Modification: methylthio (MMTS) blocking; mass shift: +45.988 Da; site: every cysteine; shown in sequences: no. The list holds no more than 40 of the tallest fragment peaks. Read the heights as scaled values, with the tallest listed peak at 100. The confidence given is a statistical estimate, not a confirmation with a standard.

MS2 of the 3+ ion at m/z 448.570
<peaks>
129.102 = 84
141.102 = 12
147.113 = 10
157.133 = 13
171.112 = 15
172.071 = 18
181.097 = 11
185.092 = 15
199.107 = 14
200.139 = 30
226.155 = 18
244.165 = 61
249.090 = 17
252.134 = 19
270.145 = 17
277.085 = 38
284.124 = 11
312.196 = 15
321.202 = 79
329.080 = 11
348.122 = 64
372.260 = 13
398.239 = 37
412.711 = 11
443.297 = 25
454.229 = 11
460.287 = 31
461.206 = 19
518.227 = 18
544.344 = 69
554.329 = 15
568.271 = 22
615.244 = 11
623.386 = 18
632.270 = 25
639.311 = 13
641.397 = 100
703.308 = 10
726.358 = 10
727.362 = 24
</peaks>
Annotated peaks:
y1-H2O 129.102
y1 147.113
internal-LG 171.112
internal-GN 172.071
internal-PT-H2O 181.097
internal-PT 199.107
internal-AK 200.139
y2-H2O 226.155
y2 244.165
a2 249.090
internal-APT-H2O 252.134
internal-APT 270.145
b2 277.085
b3-CH4SO 284.124
y6-H2O++ 312.196
y6++ 321.202
b3 348.122
y3 372.260
internal-PTAK 398.239
y4 443.297
b5-CH4SO 454.229
b4 461.206
b5 518.227
y5 544.344
b6-CH4SO 568.271
b6-NH3 615.244
y6-H2O 623.386
b6 632.270
b7-CH4SO 639.311
y6 641.397
b7 703.308
Best hit: M(+15.99)EALGNAPTAKPK (prob. 99%)
PTMs: oxidation on M1
Chemical formula: C57H98N16O19S
Stretches of unproven order: M1-E2

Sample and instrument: Species sampled: Marchantia polymorpha. The proteins had been digested by trypsin. Data were collected with HCD fragmentation on Orbitrap Exploris 480.